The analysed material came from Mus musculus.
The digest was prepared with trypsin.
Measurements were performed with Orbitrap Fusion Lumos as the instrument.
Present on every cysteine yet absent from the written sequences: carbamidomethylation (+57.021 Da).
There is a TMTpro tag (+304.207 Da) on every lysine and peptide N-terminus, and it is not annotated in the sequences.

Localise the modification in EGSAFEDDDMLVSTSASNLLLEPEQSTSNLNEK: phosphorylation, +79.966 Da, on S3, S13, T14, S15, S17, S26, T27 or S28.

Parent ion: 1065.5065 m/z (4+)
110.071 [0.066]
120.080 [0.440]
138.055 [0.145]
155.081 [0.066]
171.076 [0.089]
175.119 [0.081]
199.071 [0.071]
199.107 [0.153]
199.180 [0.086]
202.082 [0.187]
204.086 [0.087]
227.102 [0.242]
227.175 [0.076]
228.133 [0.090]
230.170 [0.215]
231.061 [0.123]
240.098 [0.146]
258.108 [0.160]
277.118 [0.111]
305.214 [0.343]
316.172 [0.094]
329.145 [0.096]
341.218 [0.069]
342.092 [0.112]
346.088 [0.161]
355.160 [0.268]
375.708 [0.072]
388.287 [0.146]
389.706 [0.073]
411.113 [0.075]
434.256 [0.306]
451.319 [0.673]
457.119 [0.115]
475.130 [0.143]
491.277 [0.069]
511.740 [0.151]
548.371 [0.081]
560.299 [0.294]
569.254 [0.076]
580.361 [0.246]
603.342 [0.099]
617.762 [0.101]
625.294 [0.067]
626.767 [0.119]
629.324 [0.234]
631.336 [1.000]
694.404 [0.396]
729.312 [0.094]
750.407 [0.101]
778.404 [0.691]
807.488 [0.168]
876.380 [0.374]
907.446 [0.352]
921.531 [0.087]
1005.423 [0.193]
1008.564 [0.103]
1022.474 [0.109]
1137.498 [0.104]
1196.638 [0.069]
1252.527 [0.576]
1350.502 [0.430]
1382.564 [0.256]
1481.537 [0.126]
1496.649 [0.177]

Evidence: b5 at 876.380, b6 at 1005.423 and b9 at 1350.502. Fits S3. Does not fit S13. The fragment evidence, b5 at 876.380, b6 at 1005.423 and b9 at 1350.502, agrees with S3 but not with T14. Judged by b5 at 876.380, b6 at 1005.423 and b9 at 1350.502, the fit is to S3 and not to S15. Site = S3; peptide = EGS[Phospho]AFEDDDMLVSTSASNLLLEPEQSTSNLNEK.

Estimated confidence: 99%
Annotation: 120.080 = immonium F; 199.107 = internal EP-CO; 199.180 = internal LL-CO; 202.082 = internal SN; 227.102 = internal EP; 227.175 = internal LL; 228.133 = internal NL; 231.061 = internal DD; 240.098 = internal EQ-H2O; 258.108 = internal EQ; 277.118 = internal FE; 305.214 = cleaved tag; 341.218 = internal NLL; 346.088 = internal DDD; 355.160 = internal PEQ; 434.256 = b1; 451.319 = y1; 475.130 = internal EDDD; 491.277 = b2; 560.299 = b3-H3PO4; 580.361 = y2; 631.336 = b4-H3PO4; 694.404 = y3; 729.312 = b4; 778.404 = b5-H3PO4; 807.488 = y4; 876.380 = b5; 907.446 = b6-H3PO4; 921.531 = y5; 1005.423 = b6; 1008.564 = y6; 1022.474 = b7-H3PO4; 1137.498 = b8-H3PO4; 1196.638 = y8; 1252.527 = b9-H3PO4; 1350.502 = b9; 1481.537 = b10; 1496.649 = b11-H3PO4